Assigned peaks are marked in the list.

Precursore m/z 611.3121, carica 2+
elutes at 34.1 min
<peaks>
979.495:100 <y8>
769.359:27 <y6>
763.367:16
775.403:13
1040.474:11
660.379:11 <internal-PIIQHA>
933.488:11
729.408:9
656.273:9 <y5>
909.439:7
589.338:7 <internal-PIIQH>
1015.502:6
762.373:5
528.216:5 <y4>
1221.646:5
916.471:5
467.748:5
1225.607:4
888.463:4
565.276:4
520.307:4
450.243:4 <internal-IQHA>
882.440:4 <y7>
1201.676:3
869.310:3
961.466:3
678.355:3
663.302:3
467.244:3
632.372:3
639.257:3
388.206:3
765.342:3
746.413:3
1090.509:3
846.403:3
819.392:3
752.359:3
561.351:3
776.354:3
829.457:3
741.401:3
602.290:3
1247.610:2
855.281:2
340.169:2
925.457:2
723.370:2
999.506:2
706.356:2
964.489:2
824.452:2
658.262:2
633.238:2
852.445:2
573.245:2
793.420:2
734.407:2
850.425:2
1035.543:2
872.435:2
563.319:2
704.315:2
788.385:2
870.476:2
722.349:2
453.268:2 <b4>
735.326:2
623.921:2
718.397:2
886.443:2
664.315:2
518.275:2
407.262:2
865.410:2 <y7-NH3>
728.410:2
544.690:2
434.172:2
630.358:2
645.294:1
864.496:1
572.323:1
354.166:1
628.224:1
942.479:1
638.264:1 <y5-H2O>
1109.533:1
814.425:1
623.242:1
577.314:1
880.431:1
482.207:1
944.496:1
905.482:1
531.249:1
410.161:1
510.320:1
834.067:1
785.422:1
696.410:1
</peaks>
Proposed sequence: IEPIIQHADW
Confidence: 0.99
Elemental formula: C57H84N14O16
Monoisotopic mass: 1220.6190 Da
Error: -7.6 ppm
Explained intensity: 39%
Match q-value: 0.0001
Stretches of unproven order: I1-E2, H7-W10

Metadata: The sample was prepared from Homo sapiens. Sample conditions: material: pleural effusion cells; clinical group: epithelioid malignant pleural mesothelioma; extract: HLA class I peptides (W6/32 immunoprecipitation). Undigested sample; no protease applied. The mass spectrometer used for acquisition was Bruker Daltonics timsTOF series.